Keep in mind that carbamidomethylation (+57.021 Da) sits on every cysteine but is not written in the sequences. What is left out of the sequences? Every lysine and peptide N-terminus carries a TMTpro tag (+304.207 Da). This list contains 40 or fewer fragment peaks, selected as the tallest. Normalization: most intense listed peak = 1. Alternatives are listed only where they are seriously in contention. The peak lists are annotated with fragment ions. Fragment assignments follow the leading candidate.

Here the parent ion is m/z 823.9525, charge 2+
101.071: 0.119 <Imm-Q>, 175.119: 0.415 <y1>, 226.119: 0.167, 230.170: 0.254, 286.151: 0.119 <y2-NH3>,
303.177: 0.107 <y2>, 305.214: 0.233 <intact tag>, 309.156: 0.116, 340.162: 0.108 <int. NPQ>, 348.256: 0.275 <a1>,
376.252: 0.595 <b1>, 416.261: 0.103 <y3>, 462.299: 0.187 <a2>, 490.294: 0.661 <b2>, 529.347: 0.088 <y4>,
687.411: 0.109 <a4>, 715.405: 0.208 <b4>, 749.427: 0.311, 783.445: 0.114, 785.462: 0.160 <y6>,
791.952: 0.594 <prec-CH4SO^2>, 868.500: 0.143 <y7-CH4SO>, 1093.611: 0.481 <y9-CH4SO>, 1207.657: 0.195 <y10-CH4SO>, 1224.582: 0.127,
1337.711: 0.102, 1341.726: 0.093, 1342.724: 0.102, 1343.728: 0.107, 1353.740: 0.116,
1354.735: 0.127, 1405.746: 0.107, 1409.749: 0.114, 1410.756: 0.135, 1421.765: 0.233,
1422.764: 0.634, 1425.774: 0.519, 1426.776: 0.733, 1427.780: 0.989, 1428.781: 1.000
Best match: ANPQM(ox)QQLIQR
Confidence: 99%
Modifications: oxidation on M5; Chemical formula: C63[13C]7H120N20[15N]2O21S; Error: +0.6 ppm; Bonds covered: 8 of 10; Observed mass: 1645.890 Da; Residues the ladder does not order: P3-Q4

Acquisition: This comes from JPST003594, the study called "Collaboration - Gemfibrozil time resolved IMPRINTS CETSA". The sample originates from Homo sapiens. The sample: strain: PC3; fraction: 7. Digestion enzyme: trypsin. Instrument used: Q Exactive. Fragmentation used: HCD.